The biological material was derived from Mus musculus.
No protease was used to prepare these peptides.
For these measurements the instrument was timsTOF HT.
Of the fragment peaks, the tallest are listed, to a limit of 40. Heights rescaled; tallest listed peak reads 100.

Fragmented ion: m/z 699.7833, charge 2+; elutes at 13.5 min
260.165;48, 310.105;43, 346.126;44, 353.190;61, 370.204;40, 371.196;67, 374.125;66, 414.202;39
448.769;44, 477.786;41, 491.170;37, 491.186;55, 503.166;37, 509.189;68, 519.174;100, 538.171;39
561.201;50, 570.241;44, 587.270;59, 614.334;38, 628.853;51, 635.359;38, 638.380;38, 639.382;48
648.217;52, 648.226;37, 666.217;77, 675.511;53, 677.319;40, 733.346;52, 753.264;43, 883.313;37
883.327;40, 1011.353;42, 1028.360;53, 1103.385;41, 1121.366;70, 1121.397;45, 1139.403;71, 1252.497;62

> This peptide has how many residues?
11 residues.

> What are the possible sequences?
EEDYESEEQLQ (prob. 99%)

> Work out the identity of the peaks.
260.165 y2, 346.126 a3, 371.196 y3-NH3, 374.125 b3, 509.189 internal YESE, 519.174 b4-H2O, 648.217 b5-H2O, 666.217 b5, 733.346 y6, 753.264 b6, 1011.353 b8, 1121.397 b9-H2O, 1139.403 b9, 1252.497 b10

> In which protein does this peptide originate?
Ubiquinone biosynthesis protein COQ9, mitochondrial (Coq9, Q8K1Z0), residues 85 to 95.

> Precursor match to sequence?
Computed m/z 699.7808, giving +3.6 ppm error.

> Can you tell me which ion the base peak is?
m/z 519.174 is due to b4-H2O, that is, the first 4 residues (EEDY), charge 1+ after loss of water.

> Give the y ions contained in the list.
y2 and y6.